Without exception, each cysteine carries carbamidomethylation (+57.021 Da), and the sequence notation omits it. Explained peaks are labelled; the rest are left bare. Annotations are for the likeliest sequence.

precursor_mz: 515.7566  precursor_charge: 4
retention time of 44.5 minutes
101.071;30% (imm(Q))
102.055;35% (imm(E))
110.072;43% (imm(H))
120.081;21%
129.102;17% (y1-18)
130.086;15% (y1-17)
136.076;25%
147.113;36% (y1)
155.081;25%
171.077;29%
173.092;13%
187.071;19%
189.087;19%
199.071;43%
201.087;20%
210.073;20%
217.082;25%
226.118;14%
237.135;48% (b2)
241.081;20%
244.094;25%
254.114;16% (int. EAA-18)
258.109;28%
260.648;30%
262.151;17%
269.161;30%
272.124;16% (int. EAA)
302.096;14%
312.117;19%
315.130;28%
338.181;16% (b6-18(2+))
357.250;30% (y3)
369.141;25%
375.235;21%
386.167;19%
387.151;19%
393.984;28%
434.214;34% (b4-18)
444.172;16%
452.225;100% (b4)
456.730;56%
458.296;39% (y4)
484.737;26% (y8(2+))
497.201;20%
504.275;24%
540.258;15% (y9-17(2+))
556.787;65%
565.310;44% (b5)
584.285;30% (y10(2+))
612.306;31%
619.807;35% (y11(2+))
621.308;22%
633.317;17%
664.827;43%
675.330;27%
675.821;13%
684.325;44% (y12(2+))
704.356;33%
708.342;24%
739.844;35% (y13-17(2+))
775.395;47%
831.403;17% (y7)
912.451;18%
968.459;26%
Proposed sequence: VHSQIQEAAQHEEDTPLK (0.99)
Modifications: none; Molecular formula: C87H138N26O32; Explained intensity: 40%; Cleavages seen: 11 of 17; Observed mass: 2058.997 Da; Residues the ladder does not order: V1-H2, S3-Q4, A9-Q10, E12-D14, P16-L17
Probably co-isolated: ESSESLHAAEEISR, 3+, precursor 515.58. Ions: b2 = 217.082 | y2 = 262.151 | y3 = 375.235 | y4 = 504.275 | y5 = 633.317 | y6 = 704.356 | y7 = 775.395 | y8 = 912.451

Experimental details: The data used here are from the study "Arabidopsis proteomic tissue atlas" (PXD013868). The biological material was derived from Arabidopsis thaliana. Proteins were digested with trypsin. Fragmentation by HCD; spectra measured on Q Exactive HF.